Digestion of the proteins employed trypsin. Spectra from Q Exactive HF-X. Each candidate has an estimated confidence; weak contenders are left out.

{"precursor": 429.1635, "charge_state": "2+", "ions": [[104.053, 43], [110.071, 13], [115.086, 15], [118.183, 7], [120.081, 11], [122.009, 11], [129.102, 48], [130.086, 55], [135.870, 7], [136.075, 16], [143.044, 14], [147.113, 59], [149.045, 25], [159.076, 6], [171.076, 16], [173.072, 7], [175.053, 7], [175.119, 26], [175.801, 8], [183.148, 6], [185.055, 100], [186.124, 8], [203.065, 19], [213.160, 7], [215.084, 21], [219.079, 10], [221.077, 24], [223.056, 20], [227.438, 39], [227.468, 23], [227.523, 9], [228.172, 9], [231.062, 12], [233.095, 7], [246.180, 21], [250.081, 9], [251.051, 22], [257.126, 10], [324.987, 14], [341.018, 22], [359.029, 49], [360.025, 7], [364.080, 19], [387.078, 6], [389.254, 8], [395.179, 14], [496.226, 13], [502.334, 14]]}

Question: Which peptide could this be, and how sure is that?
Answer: DDMTC[+45.9877]VK
Confidence in the match: confident
Could also be: nothing close

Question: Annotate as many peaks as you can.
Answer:
  104.053 immonium M
  129.102 y(1)-H2O
  130.086 y(1)-NH3
  147.113 y(1)
  203.065 a(2)
  228.172 y(2)-H2O
  231.062 b(2)
  246.180 y(2)
  395.179 y(3)
  496.226 y(4)

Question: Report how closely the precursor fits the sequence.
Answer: m/z calculated: 429.1637. Resulting error: -0.5 ppm.

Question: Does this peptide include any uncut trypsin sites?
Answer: Missed sites: 0.

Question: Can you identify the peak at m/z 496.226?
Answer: The peak at m/z 496.226 is the ion y(4), which here means the last 4 residues (TCVK), charge 1+.

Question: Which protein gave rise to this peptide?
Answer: 4-trimethylaminobutyraldehyde dehydrogenase (ALDH9A1, P49189), residues 383 to 389.